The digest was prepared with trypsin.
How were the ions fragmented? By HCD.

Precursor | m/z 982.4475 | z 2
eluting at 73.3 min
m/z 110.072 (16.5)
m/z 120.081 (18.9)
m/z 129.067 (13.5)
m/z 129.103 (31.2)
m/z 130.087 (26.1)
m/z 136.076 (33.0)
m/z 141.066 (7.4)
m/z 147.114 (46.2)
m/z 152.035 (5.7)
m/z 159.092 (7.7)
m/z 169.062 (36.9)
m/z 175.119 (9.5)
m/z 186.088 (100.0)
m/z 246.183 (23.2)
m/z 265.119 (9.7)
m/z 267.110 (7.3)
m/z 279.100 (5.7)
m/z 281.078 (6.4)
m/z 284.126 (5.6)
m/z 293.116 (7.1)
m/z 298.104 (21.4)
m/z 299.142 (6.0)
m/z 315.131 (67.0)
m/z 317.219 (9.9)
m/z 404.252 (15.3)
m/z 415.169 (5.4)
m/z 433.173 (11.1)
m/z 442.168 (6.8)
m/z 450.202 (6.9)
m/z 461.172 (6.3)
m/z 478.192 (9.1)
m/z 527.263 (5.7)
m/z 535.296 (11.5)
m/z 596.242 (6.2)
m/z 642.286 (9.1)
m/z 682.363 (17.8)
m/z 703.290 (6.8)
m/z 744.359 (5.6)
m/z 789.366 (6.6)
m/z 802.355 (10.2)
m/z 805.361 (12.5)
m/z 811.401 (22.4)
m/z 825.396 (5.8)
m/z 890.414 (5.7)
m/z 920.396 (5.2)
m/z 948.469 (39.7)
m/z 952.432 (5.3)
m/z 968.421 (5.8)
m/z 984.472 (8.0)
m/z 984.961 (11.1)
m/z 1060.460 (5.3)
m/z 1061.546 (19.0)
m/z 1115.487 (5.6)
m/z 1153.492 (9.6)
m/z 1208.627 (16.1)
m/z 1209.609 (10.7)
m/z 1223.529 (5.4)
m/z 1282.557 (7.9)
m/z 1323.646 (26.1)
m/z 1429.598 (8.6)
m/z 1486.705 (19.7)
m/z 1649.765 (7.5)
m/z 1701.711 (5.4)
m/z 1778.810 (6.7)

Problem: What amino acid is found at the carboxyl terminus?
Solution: Lysine (K)

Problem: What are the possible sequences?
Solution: {"GQEYYDFLHEFMSAVK": "99%"}

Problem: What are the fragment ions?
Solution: 147.114 [y1]; 246.183 [y2]; 317.219 [y3]; 404.252 [y4]; 535.296 [y5]; 682.363 [y6]; 811.401 [y7]; 948.469 [y8]; 1061.546 [y9]; 1208.627 [y10]; 1323.646 [y11]; 1486.705 [y12]; 1649.765 [y13]; 825.396 [y13^2]; 1778.810 [y14]; 186.088 [b2]; 315.131 [b3]; 478.192 [b4]; 1153.492 [b9]; 1282.557 [b10]; 1429.598 [b11]; 129.103 [y1-18]; 130.087 [y1-17]; 169.062 [b2-17]; 298.104 [b3-17]; 461.172 [b4-17]; 1701.711 [b14-17]; 450.202 [a4]; 265.119 [internal EY-28]; 267.110 [internal HE]; 279.100 [internal YD]; 293.116 [internal EY]; 527.263 [internal FLHE]; 110.072 [imm(H)]; 120.081 [imm(F)]; 136.076 [imm(Y)]

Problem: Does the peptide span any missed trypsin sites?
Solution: None.

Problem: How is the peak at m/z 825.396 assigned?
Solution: Peak at m/z 825.396, assigned y13^2: the last 13 residues (YYDFLHEFMSAVK), charge 2+.

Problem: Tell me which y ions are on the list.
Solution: y1, y2, y3, y4, y5, y6, y7, y8, y9, y10, y11, y12, y13 and y14.

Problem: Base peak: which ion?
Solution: m/z: 186.088 | Ion: b2 | Description: the first 2 residues (GQ), charge 1+